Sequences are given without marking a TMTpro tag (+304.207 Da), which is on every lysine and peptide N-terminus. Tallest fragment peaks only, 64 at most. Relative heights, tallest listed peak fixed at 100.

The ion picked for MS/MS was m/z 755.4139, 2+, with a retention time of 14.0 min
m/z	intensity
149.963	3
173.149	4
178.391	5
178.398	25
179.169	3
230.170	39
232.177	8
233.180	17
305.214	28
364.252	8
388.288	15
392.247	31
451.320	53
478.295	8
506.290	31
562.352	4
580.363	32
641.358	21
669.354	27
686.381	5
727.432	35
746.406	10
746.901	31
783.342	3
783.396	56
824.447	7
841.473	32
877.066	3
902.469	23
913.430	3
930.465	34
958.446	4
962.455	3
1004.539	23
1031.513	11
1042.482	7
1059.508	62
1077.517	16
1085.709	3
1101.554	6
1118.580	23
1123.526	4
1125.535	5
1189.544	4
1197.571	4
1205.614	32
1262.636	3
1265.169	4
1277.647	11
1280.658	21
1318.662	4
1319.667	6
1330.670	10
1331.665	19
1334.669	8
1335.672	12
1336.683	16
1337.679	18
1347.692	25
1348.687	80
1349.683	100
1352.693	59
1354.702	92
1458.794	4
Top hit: SNYNFEK, 99%
PTMs: only the fixed ones; Elemental formula: C56[13C]14H106N12[15N]4O20; Error: +0.8 ppm; Share of listed intensity explained: 47%; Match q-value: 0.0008
Peak annotations: 305.214 [tag ion]; 364.252 [a1]; 392.247 [b1]; 451.320 [y1]; 478.295 [a2]; 506.290 [b2]; 562.352 [y2-H2O]; 580.363 [y2]; 641.358 [a3]; 669.354 [b3]; 727.432 [y3]; 746.406 [parent-H2O++]; 746.901 [parent-NH3++]; 783.396 [b4]; 824.447 [y4-NH3]; 841.473 [y4]; 902.469 [a5]; 913.430 [b5-NH3]; 930.465 [b5]; 1004.539 [y5]; 1031.513 [a6]; 1042.482 [b6-NH3]; 1059.508 [b6]; 1101.554 [y6-NH3]; 1118.580 [y6]

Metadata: The sample material stems from Saccharomyces cerevisiae. Conditions of this sample: strain: W303; material: cells; genotype: wild type; medium: YEPD (yeast extract, peptone, glucose); method: TMT isobaric labelling. Digest: trypsin. Fragmentation mode: HCD.